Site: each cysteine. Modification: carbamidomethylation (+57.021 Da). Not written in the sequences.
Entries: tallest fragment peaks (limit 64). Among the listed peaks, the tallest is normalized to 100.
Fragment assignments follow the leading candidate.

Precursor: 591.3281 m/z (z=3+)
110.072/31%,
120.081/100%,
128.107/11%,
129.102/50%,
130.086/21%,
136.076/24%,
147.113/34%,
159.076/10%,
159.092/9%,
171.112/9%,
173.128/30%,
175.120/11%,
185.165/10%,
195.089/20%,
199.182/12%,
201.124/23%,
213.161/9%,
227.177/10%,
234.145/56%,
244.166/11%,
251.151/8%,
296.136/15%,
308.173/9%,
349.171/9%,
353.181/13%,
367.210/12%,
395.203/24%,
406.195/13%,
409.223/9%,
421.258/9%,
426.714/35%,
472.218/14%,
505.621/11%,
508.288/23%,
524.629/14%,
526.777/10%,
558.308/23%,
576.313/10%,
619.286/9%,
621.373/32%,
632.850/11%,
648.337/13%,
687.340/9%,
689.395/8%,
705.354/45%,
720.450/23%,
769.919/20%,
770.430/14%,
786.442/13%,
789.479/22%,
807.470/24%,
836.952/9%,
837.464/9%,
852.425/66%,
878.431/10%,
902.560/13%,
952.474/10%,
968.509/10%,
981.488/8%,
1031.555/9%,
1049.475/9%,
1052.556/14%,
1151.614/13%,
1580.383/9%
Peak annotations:
147.113: y1
234.145: y2
349.171: y3
406.195: y4
648.337: y6
705.354: y7
353.181: y7^2+
852.425: y8
426.714: y8^2+
1052.556: y10
526.777: y10^2+
1151.614: y11
576.313: y11^2+
632.850: y12^2+
689.395: y13^2+
505.621: y14^3+
786.442: y15^2+
836.952: y16^2+
558.308: y16^3+
201.124: b2
395.203: b4
508.288: b5
621.373: b6
720.450: b7
807.470: b8
769.919: b15^2+
129.102: y1-H2O
130.086: y1-NH3
195.089: y4-NH3^2+
687.340: y7-H2O
902.560: b9-H2O
173.128: a2
367.210: a4
159.076: int TG
185.165: int LV-CO
199.182: int IL-CO
213.161: int LV
227.177: int IL
251.151: int HI
296.136: int TGH
308.173: int GHI
409.223: int TGHI
421.258: int GHIL
110.072: Imm-H
120.081: Imm-F
Peptide call: VTGHILVSLFGNKGN[+0.9840]SK [99%]
Modified residues: deamidation on N15 | Species: Homo sapiens | Order taken from the database: N12-K13

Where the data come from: Sample from Homo sapiens. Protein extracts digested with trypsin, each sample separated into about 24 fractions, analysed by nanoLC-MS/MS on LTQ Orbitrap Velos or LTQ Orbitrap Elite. The peptides result from digestion with trypsin. Fragmented using HCD.